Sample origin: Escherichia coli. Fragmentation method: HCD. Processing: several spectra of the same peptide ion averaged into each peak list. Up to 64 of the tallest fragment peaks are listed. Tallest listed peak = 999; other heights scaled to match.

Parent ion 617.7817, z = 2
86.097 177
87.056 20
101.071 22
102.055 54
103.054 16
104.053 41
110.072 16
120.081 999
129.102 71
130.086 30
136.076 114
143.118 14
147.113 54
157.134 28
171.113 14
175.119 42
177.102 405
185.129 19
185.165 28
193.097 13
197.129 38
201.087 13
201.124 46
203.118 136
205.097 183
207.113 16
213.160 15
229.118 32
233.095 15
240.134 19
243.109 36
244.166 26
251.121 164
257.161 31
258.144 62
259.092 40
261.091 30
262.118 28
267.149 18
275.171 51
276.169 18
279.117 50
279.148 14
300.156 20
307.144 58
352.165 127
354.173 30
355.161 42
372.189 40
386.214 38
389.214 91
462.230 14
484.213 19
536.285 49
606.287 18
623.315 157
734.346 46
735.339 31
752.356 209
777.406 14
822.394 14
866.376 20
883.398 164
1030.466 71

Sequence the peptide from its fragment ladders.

The 2+ precursor ion, m/z 617.7817, has neutral mass 1233.549 Da.

Stepping through the y ions from the C-terminus, beginning from water plus a proton (19.018):
y1 147.113: +128.095 = K
y2 275.171: +128.058 = Q
y3 389.214: +114.043 = N
y4 536.285: +147.071 = F
y5 623.315: +87.030 = S
y6 752.356: +129.041 = E
y7 883.398: +131.042 = M
y8 1030.466: +147.068 = F
How far from the last y ion to MH+? 204.09 = a gap consistent with F + G

b series, read from the N-terminus, starting from a proton (1.007):
b2 205.097: +204.090 = a gap consistent with F + G
b3 352.165: +147.068 = F

So far the sequence reads [204.090 Da]FMESFNQK, with masses in place of the unread parts.

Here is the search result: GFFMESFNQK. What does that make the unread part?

204.090: GF, 204.090 by calculation
Calculated mass 1233.549 Da; observed 1233.549 Da.

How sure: 0.99
What each peak is: imm F (120.081) | a2 (177.102) | y6 (752.356) | b2 (205.097) | internal FM-28 (251.121) | y7 (883.398) | y5 (623.315) | b3 (352.165) | y3 (389.214) | y8 (1030.466) | y1-18 (129.102) | y2-17 (258.144) | y1 (147.113) | imm E (102.055) | y2 (275.171) | internal FM (279.117) | y4 (536.285) | y6-18 (734.346) | imm M (104.053) | y3-17 (372.189) | internal NQ (243.109) | y2-18 (257.161) | y6-18 isotope (735.339) | internal ME (261.091) | y1-17 (130.086) | internal FN (262.118) | imm Q (101.071) | y7-17 (866.376) | imm N (87.056) | y5-17 (606.287) | internal ME-28 (233.095)